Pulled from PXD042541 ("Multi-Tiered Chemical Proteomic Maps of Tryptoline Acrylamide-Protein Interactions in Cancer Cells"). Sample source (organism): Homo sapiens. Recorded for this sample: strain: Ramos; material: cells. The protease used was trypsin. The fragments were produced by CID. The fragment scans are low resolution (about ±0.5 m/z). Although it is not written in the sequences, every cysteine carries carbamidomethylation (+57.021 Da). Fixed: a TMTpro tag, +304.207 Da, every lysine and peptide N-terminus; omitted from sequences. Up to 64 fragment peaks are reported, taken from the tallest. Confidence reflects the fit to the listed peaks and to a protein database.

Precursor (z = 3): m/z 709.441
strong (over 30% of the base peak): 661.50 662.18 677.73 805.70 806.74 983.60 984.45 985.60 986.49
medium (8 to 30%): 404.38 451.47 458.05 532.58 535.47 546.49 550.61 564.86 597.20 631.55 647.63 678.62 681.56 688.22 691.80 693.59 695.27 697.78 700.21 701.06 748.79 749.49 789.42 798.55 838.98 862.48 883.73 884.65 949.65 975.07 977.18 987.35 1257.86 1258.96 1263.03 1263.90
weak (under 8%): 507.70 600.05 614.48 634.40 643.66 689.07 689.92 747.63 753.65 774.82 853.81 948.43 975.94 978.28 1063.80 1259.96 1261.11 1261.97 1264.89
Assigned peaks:
y1 451.47
y2 550.61
y5 805.70
y8++ 748.79
y10++ 862.48
b1 404.38
b3 631.55
b5++ 597.20
b6++ 661.50
b8++ 753.65
b10++ 838.98
b3-NH3 614.48
b7-H2O++ 701.06
b9++ or y9-H2O++ 789.42
y5 M+1 806.74
Candidate: VQVKEEPSAVK [99%]
PTMs: only the fixed ones; Monoisotopic mass: 2125.2928 Da; Species: Homo sapiens; Measured neutral mass: 2125.301 Da; Residues whose order the peaks leave open: Q2-V3, K4-E5, P7-S8